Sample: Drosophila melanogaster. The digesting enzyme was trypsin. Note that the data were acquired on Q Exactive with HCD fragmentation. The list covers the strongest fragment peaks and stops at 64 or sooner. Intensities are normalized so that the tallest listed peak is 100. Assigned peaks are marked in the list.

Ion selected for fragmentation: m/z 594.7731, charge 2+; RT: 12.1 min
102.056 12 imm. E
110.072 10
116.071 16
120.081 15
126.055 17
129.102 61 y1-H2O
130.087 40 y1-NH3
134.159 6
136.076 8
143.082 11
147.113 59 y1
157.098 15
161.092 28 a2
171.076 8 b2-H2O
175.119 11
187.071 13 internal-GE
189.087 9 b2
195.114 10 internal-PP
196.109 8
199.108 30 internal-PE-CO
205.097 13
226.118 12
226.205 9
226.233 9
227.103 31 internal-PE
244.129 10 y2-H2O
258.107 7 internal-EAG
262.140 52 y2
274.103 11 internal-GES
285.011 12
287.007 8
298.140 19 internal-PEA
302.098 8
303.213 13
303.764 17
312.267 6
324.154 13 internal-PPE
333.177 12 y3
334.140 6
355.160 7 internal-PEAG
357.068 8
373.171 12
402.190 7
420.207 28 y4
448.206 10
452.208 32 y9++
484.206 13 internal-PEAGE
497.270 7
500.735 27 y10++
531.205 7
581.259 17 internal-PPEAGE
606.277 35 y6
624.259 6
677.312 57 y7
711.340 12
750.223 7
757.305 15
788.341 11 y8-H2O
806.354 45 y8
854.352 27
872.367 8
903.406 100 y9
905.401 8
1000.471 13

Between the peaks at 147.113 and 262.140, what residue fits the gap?
The gap is 115.027, which matches aspartate (D), residue mass 115.027.

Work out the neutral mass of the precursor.
By the relation M = (m/z − 1.00728) × 2, M is 1187.532 Da.

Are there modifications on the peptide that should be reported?
No reportable modification.

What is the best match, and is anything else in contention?
1. TSPPEAGESADK [near certain, 99%]